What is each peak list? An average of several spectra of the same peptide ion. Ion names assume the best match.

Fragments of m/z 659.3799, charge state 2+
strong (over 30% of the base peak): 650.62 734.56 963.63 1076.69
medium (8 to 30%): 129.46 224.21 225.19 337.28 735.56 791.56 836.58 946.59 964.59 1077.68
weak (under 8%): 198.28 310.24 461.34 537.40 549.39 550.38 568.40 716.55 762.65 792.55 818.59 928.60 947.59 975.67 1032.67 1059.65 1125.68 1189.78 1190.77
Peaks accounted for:
- y6+, 734.56
- y9+, 1076.69
- y8+, 963.63
- p-H2O++, 650.62
- y6+ 13C, 735.56
- y9+ 13C, 1077.68
- b2-H2O+, 224.21
- y8+ 13C, 964.59
- y8-NH3+, 946.59
- b3-H2O+, 337.28
- y8-NH3+ 13C, 947.59
- b8-NH3+, 928.60
- y9-NH3+, 1059.65
- y10+, 1189.78
- y6-H2O+, 716.55
- y5-H2O++, 310.24
- y7-NH3+, 818.59
- y10+ 13C, 1190.77
- b10-H2O+, 1125.68
Putative peptide: QLLQTPTYVVR (probable)
Modified residues: none | Calculated mass: 1316.7452 Da | Order not shown by the fragments: Q4-T5, P6-R11

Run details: Sample source (organism): Zea mays. These are HCD spectra. Fragments were measured at unit resolution, so match them within 0.5 m/z.